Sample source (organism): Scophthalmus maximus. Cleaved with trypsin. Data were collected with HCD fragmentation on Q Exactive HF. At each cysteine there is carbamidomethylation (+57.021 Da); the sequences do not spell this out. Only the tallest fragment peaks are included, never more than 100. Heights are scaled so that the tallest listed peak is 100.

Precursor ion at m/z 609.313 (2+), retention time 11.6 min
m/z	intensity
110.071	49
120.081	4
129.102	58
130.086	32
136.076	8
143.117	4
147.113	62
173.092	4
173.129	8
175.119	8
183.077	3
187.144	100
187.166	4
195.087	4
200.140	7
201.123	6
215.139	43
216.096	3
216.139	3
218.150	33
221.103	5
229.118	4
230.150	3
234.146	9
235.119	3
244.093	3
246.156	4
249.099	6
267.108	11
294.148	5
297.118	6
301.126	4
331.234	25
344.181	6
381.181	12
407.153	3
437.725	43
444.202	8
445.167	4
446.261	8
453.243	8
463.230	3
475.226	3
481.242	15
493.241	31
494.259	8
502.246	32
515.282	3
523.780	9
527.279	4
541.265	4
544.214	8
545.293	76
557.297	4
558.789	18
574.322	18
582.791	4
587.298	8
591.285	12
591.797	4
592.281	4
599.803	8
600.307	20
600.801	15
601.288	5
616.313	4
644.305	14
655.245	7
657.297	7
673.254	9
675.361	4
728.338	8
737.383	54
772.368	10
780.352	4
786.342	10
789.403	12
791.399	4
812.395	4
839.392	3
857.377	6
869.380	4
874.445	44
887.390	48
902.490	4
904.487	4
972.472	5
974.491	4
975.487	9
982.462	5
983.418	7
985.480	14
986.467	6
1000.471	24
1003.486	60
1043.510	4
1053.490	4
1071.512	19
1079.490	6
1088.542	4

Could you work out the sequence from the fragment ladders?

Precursor m/z 609.313 at 2+ works out to 1216.611 Da neutral mass.

y ions read from the C-terminal end; the starting point is water plus a proton (19.018):
y1 147.113: +128.095 = K
y2 218.150: +71.037 = A
y3 331.234: +113.084 = L/I
y4 446.261: +115.027 = D
y5 574.322: +128.061 = Q
y6 737.383: +163.061 = Y
y7 874.445: +137.062 = H
y8 1003.486: +129.041 = E
How far from the last y ion to MH+? 214.13 = possibly L/I + T (order not shown)

b series, reading in from the N-terminus, initial value a proton (1.007):
b2 215.139: +214.132 = possibly L/I + T (order not shown)
b3 344.181: +129.042 = E
b4 481.242: +137.061 = H
b5 644.305: +163.063 = Y
b6 772.368: +128.063 = Q
b7 887.390: +115.022 = D
b8 1000.471: +113.081 = L/I
b9 1071.512: +71.041 = A
Remaining mass between the last b ion and MH+ - H2O: 128.10 = K

Putting the steps together: [214.132]EHYQDLAK. This is not a full sequence. Any L could be I.

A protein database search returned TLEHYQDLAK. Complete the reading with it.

The gap of 214.132 is TL, calculated 214.132.
Peptide mass: 1216.609 Da (calculated).

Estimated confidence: almost certain, 99%
Interpreted peaks:
imm. H: 110.071
y1-H2O: 129.102
y1-NH3: 130.086
imm. Y: 136.076
y1: 147.113
a2: 187.144
y2-H2O: 200.140
y2-NH3: 201.123
b2: 215.139
internal QD-CO: 216.096
y2: 218.150
internal DL: 229.118
internal QD: 244.093
internal EH-H2O: 249.099
internal EH: 267.108
y3: 331.234
b3: 344.181
y7++: 437.725
b7++: 444.202
y4: 446.261
a4: 453.243
b4-H2O: 463.230
b4: 481.242
y8-H2O++: 493.241
y8++: 502.246
internal HYQD: 544.214
y5-NH3: 557.297
y9++: 558.789
y5: 574.322
parent-H2O++: 600.307
parent-NH3++: 600.801
a5: 616.313
b5: 644.305
y6: 737.383
b6: 772.368
b7-H2O: 869.380
y7: 874.445
b7: 887.390
b8-H2O: 982.462
y8-H2O: 985.480
y8-NH3: 986.467
b8: 1000.471
y8: 1003.486
a9: 1043.510
b9: 1071.512